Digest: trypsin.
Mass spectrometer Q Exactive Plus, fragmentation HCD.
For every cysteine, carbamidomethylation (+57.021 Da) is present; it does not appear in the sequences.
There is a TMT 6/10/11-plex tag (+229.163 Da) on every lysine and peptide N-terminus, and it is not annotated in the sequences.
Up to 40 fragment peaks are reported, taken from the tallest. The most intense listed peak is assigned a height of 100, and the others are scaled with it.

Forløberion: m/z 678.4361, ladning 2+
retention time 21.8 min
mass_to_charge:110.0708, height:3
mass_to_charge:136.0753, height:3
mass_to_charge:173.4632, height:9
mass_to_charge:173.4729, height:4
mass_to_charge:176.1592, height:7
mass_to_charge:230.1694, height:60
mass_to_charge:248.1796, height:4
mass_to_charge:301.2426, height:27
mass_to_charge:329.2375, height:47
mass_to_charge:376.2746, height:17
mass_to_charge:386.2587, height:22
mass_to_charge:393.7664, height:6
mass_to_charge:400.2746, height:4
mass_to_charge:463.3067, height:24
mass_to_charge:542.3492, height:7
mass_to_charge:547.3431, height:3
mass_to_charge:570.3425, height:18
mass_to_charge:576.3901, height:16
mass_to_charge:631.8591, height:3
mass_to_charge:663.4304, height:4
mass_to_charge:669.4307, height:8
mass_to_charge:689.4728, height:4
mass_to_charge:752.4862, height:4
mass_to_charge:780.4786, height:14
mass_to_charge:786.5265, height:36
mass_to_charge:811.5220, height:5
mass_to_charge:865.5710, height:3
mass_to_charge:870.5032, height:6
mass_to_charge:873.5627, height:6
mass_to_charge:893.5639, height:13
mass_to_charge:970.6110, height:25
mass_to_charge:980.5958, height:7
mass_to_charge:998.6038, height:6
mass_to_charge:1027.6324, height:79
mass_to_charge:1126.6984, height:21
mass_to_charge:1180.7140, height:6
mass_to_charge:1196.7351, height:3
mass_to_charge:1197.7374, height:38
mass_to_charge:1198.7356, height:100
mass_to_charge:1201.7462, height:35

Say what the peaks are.
cleaved tag 230.1694 | a1 301.2426 | b1 329.2375 | y1 376.2746 | b2 386.2587 | y5++ 393.7664 | y2 463.3067 | a4 542.3492 | b4 570.3425 | y3 576.3901 | precursor-H2O++ 669.4307 | y4 689.4728 | a6 752.4862 | b6 780.4786 | y5 786.5265 | a7 865.5710 | y6 873.5627 | b7 893.5639 | y7 970.6110 | b8 980.5958 | y8 1027.6324

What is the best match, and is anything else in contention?
VGPSPLLSK (very high, 99%)

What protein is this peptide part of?
AB hydrolase-1 domain-containing protein (CTHT_0024670, G0S5L4, Chaetomium thermophilum), residues 304 to 312.